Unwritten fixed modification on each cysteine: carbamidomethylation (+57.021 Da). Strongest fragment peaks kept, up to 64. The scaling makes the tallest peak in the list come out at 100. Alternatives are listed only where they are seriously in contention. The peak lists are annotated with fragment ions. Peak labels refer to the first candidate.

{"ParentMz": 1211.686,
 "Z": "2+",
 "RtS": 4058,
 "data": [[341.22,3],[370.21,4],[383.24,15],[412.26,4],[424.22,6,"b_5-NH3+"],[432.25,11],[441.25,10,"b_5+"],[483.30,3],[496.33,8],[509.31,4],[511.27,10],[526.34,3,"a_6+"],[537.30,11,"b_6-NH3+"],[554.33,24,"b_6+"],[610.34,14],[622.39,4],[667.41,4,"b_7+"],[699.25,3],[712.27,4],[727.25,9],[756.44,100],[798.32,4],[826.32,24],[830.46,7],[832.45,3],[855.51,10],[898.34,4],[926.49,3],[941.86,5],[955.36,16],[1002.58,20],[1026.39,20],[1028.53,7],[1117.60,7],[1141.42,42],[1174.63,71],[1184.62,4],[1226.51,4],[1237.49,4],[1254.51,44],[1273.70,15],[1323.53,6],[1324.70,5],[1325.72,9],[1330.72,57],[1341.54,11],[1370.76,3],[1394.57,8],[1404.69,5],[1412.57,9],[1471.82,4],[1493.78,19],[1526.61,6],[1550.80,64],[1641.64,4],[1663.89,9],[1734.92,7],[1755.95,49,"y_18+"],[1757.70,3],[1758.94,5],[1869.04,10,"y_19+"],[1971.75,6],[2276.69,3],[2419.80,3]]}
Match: AAAINIIPSTTGAAKAVGEVLPSTK(ac)
Match confidence: toss-up
Measured neutral mass: 2421.357 Da

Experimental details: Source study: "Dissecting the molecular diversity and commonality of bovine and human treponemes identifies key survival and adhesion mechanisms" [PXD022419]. Experimental condition: organism: Treponema phagedenis; material: cell pellet. The proteins were cleaved with trypsin. For these measurements the instrument was Q Exactive.